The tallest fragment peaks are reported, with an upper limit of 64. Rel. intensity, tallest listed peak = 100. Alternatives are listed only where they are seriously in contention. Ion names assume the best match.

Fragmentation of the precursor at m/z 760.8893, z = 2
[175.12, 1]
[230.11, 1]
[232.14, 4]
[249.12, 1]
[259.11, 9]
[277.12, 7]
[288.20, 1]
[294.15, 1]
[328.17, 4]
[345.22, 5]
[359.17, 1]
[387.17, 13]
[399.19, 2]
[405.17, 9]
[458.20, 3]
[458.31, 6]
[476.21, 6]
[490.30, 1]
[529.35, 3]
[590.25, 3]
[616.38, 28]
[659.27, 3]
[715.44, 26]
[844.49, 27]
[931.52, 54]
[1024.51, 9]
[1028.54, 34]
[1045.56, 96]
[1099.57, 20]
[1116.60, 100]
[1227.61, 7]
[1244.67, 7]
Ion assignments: y(1) at 175.12; y(2) at 232.14; y(3) at 345.22; y(4) at 458.31; y(5) at 529.35; y(6) at 616.38; y(7) at 715.44; y(8) at 844.49; y(9) at 931.52; y(10) at 1045.56; y(11) at 1116.60; y(12) at 1244.67; b(2) at 277.12; b(3) at 405.17; b(4) at 476.21; b(5) at 590.25; y(10)-NH3 at 1028.54; y(11)-NH3 at 1099.57; b(2)-H2O at 259.11; b(3)-H2O at 387.17; b(4)-H2O at 458.20; a(2) at 249.12; int. TQ at 230.11
ID: (fo)-FTQANSEVSALLGR (moderate); FT(fo)QANSEVSALLGR (very low)
Too few site-determining ions to place the modification firmly.
Source protein: ATP synthase subunit beta, mitochondrial (ATP2, P38482)

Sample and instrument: The sample was prepared from Chlamydomonas reinhardtii. Recorded for this sample: material: cells, membrane-enriched pellet; treatment: UV-B; time: 16 h; medium: High Salt Medium. The digesting enzyme was trypsin. Tandem mass spectra were obtained on Q Exactive HF.